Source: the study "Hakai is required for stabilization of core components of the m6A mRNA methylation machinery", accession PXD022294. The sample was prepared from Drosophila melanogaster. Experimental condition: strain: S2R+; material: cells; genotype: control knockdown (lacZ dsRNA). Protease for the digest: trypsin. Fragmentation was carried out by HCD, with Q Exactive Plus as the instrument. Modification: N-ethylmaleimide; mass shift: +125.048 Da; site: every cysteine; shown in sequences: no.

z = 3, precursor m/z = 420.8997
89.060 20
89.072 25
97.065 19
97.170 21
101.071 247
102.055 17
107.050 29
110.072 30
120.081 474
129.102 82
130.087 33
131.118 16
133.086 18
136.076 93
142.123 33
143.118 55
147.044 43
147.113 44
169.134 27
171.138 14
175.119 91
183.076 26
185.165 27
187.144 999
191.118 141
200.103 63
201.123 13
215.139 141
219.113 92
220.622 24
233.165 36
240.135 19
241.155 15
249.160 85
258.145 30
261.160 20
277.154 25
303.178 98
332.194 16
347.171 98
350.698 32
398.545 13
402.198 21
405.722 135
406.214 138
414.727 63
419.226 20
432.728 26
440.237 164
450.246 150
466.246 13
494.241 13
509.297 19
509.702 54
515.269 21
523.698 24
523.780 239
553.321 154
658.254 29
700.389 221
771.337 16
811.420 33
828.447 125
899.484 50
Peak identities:
mz,ion
101.07,imm Q
110.07,imm H
120.08,imm F
175.12,y1
187.14,a2
191.12,FA-CO internal
200.10,AQ internal
215.14,b2
219.11,FA internal
220.62,y3(2+)
233.17,LF-CO internal
261.16,LF internal
303.18,y2
347.17,FAQ internal
350.70,y5(2+)
406.21,y6-NH3(2+)
414.73,y6(2+)
440.24,y3
450.25,y7(2+)
494.24,FAQF internal
515.27,y8-NH3(2+)
523.78,y8(2+)
553.32,y4
700.39,y5
811.42,y6-NH3
828.45,y6
899.48,y7
Call: TLFAQFLHQR
Confidence: secure
Mass error: -0.2 ppm | Share of listed intensity explained: 77% | Bond coverage: 8 of 9 | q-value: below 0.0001 | Measured neutral mass: 1259.677 Da | Residues whose order the peaks leave open: T1-L2